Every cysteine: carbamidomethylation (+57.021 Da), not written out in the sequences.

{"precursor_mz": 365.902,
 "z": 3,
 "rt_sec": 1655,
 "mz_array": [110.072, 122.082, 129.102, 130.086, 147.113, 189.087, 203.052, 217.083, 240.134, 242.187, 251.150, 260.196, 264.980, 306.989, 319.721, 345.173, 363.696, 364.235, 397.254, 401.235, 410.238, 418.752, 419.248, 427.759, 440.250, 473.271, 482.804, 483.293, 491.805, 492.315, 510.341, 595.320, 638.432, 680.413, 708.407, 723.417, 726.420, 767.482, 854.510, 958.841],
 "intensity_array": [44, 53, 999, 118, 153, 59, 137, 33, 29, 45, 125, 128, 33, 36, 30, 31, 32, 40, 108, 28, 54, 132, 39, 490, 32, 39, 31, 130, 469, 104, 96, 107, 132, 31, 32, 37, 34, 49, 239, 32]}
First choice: IKSEKLHLK - confident, 99%
Mods: none
Calculated mass: 1094.6812 Da
Intensity explained: 83%
Residues the ladder does not order: none
Fragment ions:
y1	147.113
y2	260.196
y3	397.254
y4	510.341
y5	638.432
y5^2+	319.721
y6	767.482
y7	854.510
y7^2+	427.759
y8^2+	491.805
b2	242.187
b7^2+	418.752
y1-H2O	129.102
y1-NH3	130.086
y7-NH3^2+	419.248
y8-H2O^2+	482.804
y8-NH3^2+	483.293
b4-H2O	440.250
b7-NH3^2+	410.238
int SE-CO	189.087
int SE	217.083
int LH	251.150
int LHL	364.235
int KSEK	473.271
H immonium	110.072

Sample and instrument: The sample was prepared from Homo sapiens. Digestion was done with trypsin. Fragmented by HCD.